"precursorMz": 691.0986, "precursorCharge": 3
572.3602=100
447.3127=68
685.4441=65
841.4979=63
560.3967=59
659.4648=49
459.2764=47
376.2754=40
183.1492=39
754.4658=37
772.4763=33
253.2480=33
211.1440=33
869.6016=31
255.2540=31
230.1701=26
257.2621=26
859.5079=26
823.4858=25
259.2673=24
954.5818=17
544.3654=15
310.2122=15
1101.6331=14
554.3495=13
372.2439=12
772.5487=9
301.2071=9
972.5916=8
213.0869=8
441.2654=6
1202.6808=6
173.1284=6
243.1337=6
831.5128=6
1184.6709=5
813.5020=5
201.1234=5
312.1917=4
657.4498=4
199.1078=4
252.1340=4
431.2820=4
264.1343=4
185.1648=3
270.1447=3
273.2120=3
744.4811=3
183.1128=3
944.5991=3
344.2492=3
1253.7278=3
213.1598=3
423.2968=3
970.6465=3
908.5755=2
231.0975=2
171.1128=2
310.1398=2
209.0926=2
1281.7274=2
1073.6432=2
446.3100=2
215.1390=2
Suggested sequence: (tmt)-AASILSSLETPIVLAK(tmt)
Estimated confidence: 99%
PTMs: a TMT 6/10/11-plex tag on the N-terminus and a TMT 6/10/11-plex tag on K16
Monoisotopic mass: 2070.2706 Da
Mass error: +1.6 ppm
Share of listed intensity explained: 85%
Bond coverage: 15 of 15
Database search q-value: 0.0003
Protein match: Protein disulfide-isomerase (KIW84_052612, A0A9D4WP68)
Location: 73-88
Taxon: Pisum sativum
Assigned peaks: [(376.28, "y(1)"), (447.31, "y(2)"), (560.40, "y(3)"), (659.46, "y(4)"), (772.55, "y(5)"), (869.60, "y(6)"), (970.65, "y(7)"), (301.21, "b(1)"), (372.24, "b(2)"), (459.28, "b(3)"), (572.36, "b(4)"), (685.44, "b(5)"), (772.48, "b(6)"), (859.51, "b(7)"), (972.59, "b(8)"), (1101.63, "b(9)"), (1202.68, "b(10)"), (441.27, "b(3)-H2O"), (554.35, "b(4)-H2O"), (754.47, "b(6)-H2O"), (841.50, "b(7)-H2O"), (954.58, "b(8)-H2O"), (1184.67, "b(10)-H2O"), (1281.73, "b(11)-H2O"), (273.21, "a(1)"), (344.25, "a(2)"), (431.28, "a(3)"), (544.37, "a(4)"), (657.45, "a(5)"), (744.48, "a(6)"), (831.51, "a(7)"), (944.60, "a(8)"), (1073.64, "a(9)"), (171.11, "int(TP-CO)"), (173.13, "int(SI-CO)"), (183.11, "int(SI-H2O)"), (183.15, "int(PI-CO)"), (185.16, "int(IV-CO)"), (199.11, "int(TP)"), (201.12, "int(SI)"), (211.14, "int(PI)"), (213.09, "int(ET-H2O)"), (213.16, "int(IV)"), (215.14, "int(LE-CO)"), (231.10, "int(ET)"), (243.13, "int(LE)"), (310.21, "int(PIV)"), (312.19, "int(TPI)"), (423.30, "int(PIVL)"), (230.17, "tag ion")]

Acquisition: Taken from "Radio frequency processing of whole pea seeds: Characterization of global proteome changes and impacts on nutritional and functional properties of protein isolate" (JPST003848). Organism of origin: Lathyrus oleraceus subsp. oleraceus. Protein isolate from pea seeds, TMT labelling, fractionation into 8 fractions per plex, LC-MS/MS on Q Exactive. The sample: material: seed protein isolate. Digest: trypsin. Note that the instrument was Q Exactive.